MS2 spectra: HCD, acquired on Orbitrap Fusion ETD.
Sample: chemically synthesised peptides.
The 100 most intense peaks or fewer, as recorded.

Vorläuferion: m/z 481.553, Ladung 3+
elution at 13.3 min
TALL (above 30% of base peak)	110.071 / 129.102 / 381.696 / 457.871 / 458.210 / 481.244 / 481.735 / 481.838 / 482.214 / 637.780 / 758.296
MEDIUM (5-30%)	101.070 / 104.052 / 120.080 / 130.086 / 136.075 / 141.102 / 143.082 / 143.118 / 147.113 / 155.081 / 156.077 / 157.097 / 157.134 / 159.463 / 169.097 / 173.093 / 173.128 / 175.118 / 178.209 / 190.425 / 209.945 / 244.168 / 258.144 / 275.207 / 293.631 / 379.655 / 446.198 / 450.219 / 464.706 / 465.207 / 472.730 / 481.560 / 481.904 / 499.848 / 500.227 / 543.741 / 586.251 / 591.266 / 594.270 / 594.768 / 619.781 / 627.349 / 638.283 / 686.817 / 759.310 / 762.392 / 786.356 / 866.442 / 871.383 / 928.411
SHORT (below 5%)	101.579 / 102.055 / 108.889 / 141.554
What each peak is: y_13³⁺ 457.871, immonium H 110.071, y_6 758.296, y_12²⁺ 637.780, y_13³⁺ 13C 458.210, y_11²⁺ 594.270, y_12²⁺ 13C 638.283, y_8²⁺ 464.706, b_2 169.097, y_10²⁺ 543.741, a_2 141.102, y_1 175.118, y_4 586.251, y_6²⁺ 379.655, y_6 13C 759.310, y_8 928.411, y_11²⁺ 13C 594.768, precursor³⁺ 481.560, y_7 871.383, y_8²⁺ 13C 465.207, y_9²⁺ 500.227, y_4²⁺ 293.631
Leading candidate: APSTSAGLGDC[+57.0215]NHR
P(correct): 99%
Chemical formula: C56H91N21O22S | Calculated mass: 1441.6368 Da | Bonds covered: 10 of 13 | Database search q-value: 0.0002